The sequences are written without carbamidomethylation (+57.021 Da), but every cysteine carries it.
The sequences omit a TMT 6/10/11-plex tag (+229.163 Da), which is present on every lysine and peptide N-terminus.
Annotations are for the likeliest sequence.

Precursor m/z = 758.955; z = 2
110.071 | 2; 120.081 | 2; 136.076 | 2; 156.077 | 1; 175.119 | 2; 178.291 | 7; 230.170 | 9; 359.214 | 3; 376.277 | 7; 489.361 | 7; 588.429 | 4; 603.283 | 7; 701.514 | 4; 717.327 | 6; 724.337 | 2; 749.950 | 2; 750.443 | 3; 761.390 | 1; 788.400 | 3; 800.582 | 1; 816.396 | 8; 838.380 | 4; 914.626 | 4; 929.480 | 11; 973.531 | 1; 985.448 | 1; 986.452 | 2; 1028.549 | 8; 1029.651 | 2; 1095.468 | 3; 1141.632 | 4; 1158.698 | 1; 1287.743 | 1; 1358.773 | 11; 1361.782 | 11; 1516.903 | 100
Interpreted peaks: 376.277 y1 +K; 489.361 y2 +L; 588.429 y3 +V; 701.514 y4 +L; 800.582 y5 +V; 914.626 y6 +N; 1029.651 y7 +D; 1158.698 y8 +E; 359.214 b1 +E; 603.283 b3 +ED; 717.327 b4 +N; 816.396 b5 +V; 929.480 b6 +L; 1028.549 b7 +V; 1141.632 b8 +L; 788.400 a5; 749.950 precursor-H2O++; 750.443 precursor-NH3++; 1516.903 precursor; 230.170 tag ion
Suggested sequence: EEDNVLVLK 99%
Modifications: only the fixed ones
Share of listed intensity explained: 78%
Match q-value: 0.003
Taxon: Mus musculus
Neutral mass: 1515.895 Da
Order not fixed by the main ion series: none

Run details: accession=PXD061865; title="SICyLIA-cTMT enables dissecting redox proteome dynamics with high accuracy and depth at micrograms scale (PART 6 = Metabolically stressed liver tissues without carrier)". Organism: Mus musculus. This study develops SICyLIA-TMT, which labels reduced and reversibly oxidized cysteines with light and heavy iodoacetamide and multiplexes samples with TMT, to quantify cysteine oxidation and protein levels together. This part measures liver tissue from leptin-deficient obese ob/ob mice and lean wild-type mice without a carrier channel, with all samples mixed in one TMT set. Sample conditions: strain: C57BL/6J background; material: liver; tmt channels: wild type and ob/ob mouse livers. Digestion protease: trypsin. The mass spectrometer was Orbitrap Fusion Lumos. Charge deconvolution was applied to those fragments whose charge was readable.